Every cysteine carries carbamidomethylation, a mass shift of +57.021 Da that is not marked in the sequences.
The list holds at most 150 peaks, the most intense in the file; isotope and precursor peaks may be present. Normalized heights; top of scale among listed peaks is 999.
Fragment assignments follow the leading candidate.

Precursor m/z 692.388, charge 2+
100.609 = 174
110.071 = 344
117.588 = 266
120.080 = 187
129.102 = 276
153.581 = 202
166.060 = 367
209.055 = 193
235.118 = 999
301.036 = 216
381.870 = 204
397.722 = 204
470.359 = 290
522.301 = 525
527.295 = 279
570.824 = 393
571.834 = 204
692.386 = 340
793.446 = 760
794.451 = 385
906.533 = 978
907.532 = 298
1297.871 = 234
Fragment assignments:
* 793.45 = y7
* 906.53 = y8
* 522.30 = y9²⁺
* 570.82 = y10²⁺
* 692.39 = p²⁺
* 235.12 = internal-PH
* 110.07 = H immonium
* 794.45 = y7 13C
* 907.53 = y8 13C
Sequence: KDPHLGLATIYR
Confidence: highly likely, 90%
Next best: n/a
Elemental formula: C63H102N18O17; Calculated monoisotopic mass: 1382.7670 Da; Intensity explained: 60%; Bond coverage: 4 of 11; Protein's organism: Nitrospira moscoviensis; Neutral mass: 1382.761 Da; Order not shown by the fragments: K1-D2, G6-R12

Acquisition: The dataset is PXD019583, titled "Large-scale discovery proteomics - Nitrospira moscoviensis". The origin of the sample is Nitrospira moscoviensis. Sample details: run type: fraction series; strain: M-1; genome: NZ_CP011801.1; material: cells; medium: NOB mineral salts medium with nitrite; setting: membrane bioreactor, steady state; extract: soluble protein fraction, high pH reversed-phase fractionated; fraction: high pH fraction 5. Digestion enzyme: trypsin. The instrument used was Q Exactive.